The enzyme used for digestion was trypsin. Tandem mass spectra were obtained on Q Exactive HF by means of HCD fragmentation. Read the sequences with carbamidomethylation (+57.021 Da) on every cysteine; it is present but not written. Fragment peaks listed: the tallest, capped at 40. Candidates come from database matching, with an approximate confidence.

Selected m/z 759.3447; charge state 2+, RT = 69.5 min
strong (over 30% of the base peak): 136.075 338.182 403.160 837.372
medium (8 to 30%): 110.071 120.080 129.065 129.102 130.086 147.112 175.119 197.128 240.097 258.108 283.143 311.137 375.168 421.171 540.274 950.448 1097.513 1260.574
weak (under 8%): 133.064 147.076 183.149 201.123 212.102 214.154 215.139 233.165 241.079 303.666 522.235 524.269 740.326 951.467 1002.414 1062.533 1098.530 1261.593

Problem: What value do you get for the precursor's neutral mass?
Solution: From (m/z − 1.00728) × 2 we get 1516.675 Da.

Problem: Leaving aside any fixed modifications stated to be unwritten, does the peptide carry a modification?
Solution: None to report.

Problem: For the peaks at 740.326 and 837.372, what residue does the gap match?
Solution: The distance between the peaks is 97.046, which fits the residue mass of proline (P), 97.053.

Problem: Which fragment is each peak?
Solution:
ion	m/z
y1	175.119
y2	338.182
y6	740.326
y7	837.372
y8	950.448
y9	1097.513
y10	1260.574
b2	258.108
b3	421.171
b2-H2O	240.097
b2-NH3	241.079
b3-H2O	403.160
int. YF-CO	283.143
int. YF	311.137
immonium F	120.080
immonium Y	136.075

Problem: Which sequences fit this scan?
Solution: EQYFIPGTEDYR
Confidence: 99%
Could also be: -

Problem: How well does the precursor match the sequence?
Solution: Error -5.6 ppm vs. calculated m/z 759.3490.

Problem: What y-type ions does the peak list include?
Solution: y1, y2, y6, y7, y8, y9 and y10.

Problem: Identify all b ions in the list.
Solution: b2 and b3.